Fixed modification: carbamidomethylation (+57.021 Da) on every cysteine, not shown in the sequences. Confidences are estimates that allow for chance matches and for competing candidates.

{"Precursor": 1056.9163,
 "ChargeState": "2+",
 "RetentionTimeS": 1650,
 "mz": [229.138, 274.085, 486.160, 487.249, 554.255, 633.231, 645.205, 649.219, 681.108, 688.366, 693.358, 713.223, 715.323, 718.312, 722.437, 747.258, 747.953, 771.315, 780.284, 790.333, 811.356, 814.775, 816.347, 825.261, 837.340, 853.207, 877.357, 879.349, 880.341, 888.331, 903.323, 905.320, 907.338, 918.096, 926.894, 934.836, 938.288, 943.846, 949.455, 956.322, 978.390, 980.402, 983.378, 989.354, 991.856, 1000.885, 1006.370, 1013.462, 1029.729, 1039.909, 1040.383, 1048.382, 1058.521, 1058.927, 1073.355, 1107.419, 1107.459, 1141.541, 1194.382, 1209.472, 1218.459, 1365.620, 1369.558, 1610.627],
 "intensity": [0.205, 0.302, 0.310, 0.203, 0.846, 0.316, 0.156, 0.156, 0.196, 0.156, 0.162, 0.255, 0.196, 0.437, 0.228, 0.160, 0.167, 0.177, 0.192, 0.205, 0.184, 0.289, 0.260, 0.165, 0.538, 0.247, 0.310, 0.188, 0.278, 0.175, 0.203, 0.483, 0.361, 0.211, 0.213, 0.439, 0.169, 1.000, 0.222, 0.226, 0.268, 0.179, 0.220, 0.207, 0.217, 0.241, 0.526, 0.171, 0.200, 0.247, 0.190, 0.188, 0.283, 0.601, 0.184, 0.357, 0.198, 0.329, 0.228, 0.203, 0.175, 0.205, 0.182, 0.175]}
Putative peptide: NICDEDSATETCYTYDR
Certainty: 0.50
Explained peaks: b4-NH3 (486.160), y4 (554.255), b6 (747.258), y6 (877.357), b8 (905.320), y15-NH3^2 (934.836), y7 (978.390), b9-NH3 (989.354), b9 (1006.370), precursor-NH3^2 (1048.382), y8 (1107.459), b11-H2O (1218.459), y13 (1610.627)

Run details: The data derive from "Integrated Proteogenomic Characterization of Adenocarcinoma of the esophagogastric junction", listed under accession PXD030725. The sample comes from Homo sapiens. Tissue ground under liquid nitrogen, lysed, TCA precipitated, trypsin digested; phosphopeptides enriched by IMAC; nanoElute reversed-phase gradient, timsTOF Pro in PASEF mode. The sample: material: esophagogastric junction tissue. The digest was prepared with trypsin.